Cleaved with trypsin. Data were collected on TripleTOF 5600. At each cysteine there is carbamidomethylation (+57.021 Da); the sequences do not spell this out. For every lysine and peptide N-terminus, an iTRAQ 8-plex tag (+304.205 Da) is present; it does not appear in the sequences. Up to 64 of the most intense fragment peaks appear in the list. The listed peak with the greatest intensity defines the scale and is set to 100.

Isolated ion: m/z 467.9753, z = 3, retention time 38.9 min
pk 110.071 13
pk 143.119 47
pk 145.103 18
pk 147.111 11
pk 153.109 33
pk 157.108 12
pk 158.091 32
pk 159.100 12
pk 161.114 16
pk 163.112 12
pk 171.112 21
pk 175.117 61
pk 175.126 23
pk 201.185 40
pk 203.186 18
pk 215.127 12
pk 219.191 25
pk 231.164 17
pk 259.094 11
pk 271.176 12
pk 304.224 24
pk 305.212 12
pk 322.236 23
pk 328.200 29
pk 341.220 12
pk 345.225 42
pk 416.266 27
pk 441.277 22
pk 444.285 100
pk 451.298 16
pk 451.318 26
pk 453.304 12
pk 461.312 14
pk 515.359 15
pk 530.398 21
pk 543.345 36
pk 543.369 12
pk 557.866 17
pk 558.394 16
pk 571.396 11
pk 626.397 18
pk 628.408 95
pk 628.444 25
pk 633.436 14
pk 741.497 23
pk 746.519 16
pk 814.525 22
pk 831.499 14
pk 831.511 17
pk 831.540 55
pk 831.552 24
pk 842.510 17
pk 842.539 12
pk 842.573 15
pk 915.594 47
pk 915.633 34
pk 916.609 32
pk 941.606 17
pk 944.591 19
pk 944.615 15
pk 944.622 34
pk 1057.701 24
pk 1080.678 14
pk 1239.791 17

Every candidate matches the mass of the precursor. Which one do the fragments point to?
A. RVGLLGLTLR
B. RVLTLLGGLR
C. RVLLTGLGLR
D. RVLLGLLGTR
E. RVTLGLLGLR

E
Matched b and y ions stand at 6 for A, 9 for B, 9 for C, 5 for D and 14 for E.

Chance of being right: 0.99
Ions assigned: 175.117 is y1; 345.225 is y3; 571.396 is y5; 628.408 is y6; 741.497 is y7; 842.539 is y8; 941.606 is y9; 461.312 is b1; 231.164 is b1^2; 831.540 is b5; 416.266 is b5^2; 944.622 is b6; 1057.701 is b7; 557.866 is b8^2; 157.108 is y1-H2O; 158.091 is y1-NH3; 271.176 is y2-NH3; 328.200 is y3-NH3; 441.277 is y4-NH3; 543.345 is b2-NH3; 814.525 is b5-NH3; 633.436 is a3; 341.220 is int. GLLG; 305.212 is intact tag